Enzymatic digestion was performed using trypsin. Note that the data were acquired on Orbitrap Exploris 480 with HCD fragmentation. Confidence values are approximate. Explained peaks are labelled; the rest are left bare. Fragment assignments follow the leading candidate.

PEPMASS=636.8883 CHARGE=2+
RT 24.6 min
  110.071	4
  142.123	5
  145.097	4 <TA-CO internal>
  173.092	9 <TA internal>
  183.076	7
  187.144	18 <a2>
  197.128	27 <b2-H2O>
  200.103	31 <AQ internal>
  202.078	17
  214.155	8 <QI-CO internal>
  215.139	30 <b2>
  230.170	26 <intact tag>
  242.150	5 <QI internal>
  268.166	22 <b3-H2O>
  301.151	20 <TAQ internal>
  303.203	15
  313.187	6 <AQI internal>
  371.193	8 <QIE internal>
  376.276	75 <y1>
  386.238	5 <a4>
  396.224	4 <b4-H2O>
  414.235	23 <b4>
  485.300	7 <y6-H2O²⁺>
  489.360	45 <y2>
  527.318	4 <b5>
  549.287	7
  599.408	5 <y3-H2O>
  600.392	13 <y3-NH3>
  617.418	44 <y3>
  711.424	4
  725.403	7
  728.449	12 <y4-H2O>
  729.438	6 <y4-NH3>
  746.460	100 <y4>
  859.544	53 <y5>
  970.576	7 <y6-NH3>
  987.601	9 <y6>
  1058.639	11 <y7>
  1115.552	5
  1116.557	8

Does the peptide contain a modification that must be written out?
Yes, modified as follows: a TMT 6/10/11-plex tag on K9.

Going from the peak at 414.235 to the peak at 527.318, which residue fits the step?
The interval measures 113.083 and matches leucine or isoleucine (L/I), residue mass 113.084.

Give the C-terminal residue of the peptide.
Residue: lysine (K).

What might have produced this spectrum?
- ITAQIEQIK[TMT6plex] (0.99)

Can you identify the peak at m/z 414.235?
m/z 414.235 = b4; the first 4 residues (ITAQ), charge 1+.